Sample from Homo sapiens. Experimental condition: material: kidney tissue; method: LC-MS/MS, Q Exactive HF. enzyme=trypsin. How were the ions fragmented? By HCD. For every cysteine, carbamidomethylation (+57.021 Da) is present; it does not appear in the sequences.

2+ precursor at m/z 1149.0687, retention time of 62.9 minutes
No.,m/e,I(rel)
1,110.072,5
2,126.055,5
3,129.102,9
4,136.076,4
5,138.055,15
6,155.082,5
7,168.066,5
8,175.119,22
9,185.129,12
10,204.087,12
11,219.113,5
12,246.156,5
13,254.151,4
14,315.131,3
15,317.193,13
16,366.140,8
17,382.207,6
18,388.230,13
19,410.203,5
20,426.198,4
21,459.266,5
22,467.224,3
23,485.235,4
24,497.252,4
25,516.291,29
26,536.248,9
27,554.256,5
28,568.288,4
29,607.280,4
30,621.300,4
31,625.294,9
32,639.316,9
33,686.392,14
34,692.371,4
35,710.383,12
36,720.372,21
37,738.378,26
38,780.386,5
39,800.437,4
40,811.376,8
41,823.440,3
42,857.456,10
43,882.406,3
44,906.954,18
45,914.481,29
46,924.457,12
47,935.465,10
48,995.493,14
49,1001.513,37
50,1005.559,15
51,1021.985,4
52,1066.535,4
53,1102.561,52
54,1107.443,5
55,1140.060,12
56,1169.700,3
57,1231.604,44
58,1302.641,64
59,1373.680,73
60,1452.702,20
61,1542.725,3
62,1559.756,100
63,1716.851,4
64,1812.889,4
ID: LAAGDGPGVWAAETSGGNGLGAAAAR
Probability: 99%
Modifications: none; Elemental formula: C97H153N31O34; Calculated mass: 2296.1196 Da; Precursor error: +1.4 ppm; Matched intensity: 79%
Explained peaks: 175.119: y1 | 246.156: y2 | 317.193: y3 | 388.230: y4 | 459.266: y5 | 516.291: y6 | 686.392: y8 | 800.437: y9 | 857.456: y10 | 914.481: y11 | 1001.513: y12 | 1102.561: y13 | 1231.604: y14 | 1302.641: y15 | 1373.680: y16 | 1559.756: y17 | 780.386: y17^2 | 1812.889: y20 | 906.954: y20^2 | 935.465: y21^2 | 185.129: b2 | 485.235: b6 | 639.316: b8 | 738.378: b9 | 924.457: b10 | 995.493: b11 | 1066.535: b12 | 1542.725: y17-NH3 | 410.203: b5-H2O | 467.224: b6-H2O | 621.300: b8-H2O | 720.372: b9-H2O | 710.383: a9 | 1140.060: prec-H2O^2 | 155.082: int. GP | 254.151: int. PGV | 315.131: int. AAGD